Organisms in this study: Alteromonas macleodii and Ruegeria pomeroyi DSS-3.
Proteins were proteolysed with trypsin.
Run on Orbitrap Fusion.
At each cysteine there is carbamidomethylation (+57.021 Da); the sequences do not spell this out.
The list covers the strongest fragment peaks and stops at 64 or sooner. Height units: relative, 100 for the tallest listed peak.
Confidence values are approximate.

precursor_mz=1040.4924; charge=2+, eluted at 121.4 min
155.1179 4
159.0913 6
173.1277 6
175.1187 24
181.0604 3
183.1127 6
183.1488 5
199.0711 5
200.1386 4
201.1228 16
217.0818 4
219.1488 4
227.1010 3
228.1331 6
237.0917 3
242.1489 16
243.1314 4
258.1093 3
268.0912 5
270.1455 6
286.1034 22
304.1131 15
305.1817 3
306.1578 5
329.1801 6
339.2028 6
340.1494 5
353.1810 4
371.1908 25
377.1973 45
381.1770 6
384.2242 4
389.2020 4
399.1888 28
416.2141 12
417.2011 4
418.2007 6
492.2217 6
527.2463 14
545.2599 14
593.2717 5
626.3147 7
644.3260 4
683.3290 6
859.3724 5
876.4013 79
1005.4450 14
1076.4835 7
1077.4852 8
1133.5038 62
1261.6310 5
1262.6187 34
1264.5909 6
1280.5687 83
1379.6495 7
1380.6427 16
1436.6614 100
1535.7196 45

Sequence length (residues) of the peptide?
19 residues long.

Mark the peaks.
| m/z | ion |
|---|---|
| 159.0913 | imm W |
| 173.1277 | int SL-CO |
| 175.1187 | y1+ |
| 183.1127 | int SL-H2O |
| 199.0711 | b2-H2O+ |
| 200.1386 | int QV-CO |
| 201.1228 | int SL |
| 217.0818 | b2+ |
| 227.1010 | int EP |
| 228.1331 | int QV |
| 242.1489 | int LQ |
| 258.1093 | int GAE |
| 286.1034 | b3-H2O+ |
| 304.1131 | b3+ |
| 306.1578 | y2+ |
| 329.1801 | int SLQ |
| 377.1973 | y3+ |
| 384.2242 | int QVGV |
| 389.2020 | a4+ |
| 399.1888 | b4-H2O+ |
| 416.2141 | int SSLQ |
| 417.2011 | b4+ |
| 492.2217 | y4+ |
| 527.2463 | b5-H2O+ |
| 545.2599 | b5+ |
| 593.2717 | y5+ |
| 626.3147 | b6-H2O+ |
| 644.3260 | b6+ |
| 683.3290 | b7-H2O+ |
| 859.3724 | y7-NH3+ |
| 876.4013 | y7+ |
| 1005.4450 | y8+ |
| 1076.4835 | y9+ |
| 1077.4852 | y9+ isotope |
| 1133.5038 | y10+ |
| 1280.5687 | y11+ |
| 1379.6495 | y12+ |
| 1436.6614 | y13+ |
| 1535.7196 | y14+ |

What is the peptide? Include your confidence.
#1 ESSLQVGVFGAEPWTDAMR - 0.99

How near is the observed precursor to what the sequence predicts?
-1.4 ppm, based on a calculated m/z of 1040.4938.